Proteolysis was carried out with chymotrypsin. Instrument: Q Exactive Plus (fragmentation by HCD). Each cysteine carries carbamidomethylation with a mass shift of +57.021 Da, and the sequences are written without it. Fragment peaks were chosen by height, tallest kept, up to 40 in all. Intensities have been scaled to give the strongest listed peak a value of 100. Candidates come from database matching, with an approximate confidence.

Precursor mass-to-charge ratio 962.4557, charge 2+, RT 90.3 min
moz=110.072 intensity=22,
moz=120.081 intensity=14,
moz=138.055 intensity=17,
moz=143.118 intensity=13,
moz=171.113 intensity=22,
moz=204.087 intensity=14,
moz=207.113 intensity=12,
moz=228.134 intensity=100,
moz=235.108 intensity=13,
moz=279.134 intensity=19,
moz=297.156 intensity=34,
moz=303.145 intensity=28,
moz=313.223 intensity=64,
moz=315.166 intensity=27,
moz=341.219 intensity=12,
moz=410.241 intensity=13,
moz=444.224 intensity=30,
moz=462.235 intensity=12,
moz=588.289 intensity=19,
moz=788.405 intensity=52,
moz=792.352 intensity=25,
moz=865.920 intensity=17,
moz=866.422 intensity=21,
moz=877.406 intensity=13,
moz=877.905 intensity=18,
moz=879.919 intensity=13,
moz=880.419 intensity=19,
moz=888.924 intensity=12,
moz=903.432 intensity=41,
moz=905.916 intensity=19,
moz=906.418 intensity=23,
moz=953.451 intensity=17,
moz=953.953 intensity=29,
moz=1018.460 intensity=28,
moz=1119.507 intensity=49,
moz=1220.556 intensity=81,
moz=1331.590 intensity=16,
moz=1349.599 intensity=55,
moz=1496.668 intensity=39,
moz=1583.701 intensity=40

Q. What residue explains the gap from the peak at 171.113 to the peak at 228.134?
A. The difference is 57.021, which corresponds to glycine (G), residue mass 57.021.

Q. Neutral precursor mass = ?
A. 1922.897 Da, calculated as (m/z − 1.00728) × 2.

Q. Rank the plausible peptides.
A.
#1 IGGLSFETTDDSLREHF [99%]

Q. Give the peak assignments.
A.
y2: 303.145
y4: 588.289
y6: 788.405
y7: 903.432
y8: 1018.460
y9: 1119.507
y10: 1220.556
y11: 1349.599
y12: 1496.668
y13: 1583.701
y13^2: 792.352
y15^2: 877.406
y16^2: 905.916
b2: 171.113
b3: 228.134
b4: 341.219
b16^2: 879.919
y11-H2O: 1331.590
b5-H2O: 410.241
a2: 143.118
a4: 313.223
prec-H2O^2: 953.451
prec-NH3^2: 953.953
SF-CO internal: 207.113
SF internal: 235.108
GGLS internal: 315.166
imm H: 110.072
imm F: 120.081
y15^2+i: 877.905
b16^2+i: 880.419
y16^2+i: 906.418

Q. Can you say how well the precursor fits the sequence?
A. The calculated m/z is 962.4578, so the error is -2.2 ppm.

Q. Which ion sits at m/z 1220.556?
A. At m/z 1220.556: y10, corresponding to the last 10 residues (TTDDSLREHF), charge 1+.

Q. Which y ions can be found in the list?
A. y2, y4, y6, y7, y8, y9, y10, y11, y12, y13, y15 and y16.

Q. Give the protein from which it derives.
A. Heterogeneous nuclear ribonucleoprotein A3 (HNRNPA3, P51991), residues 39 to 55.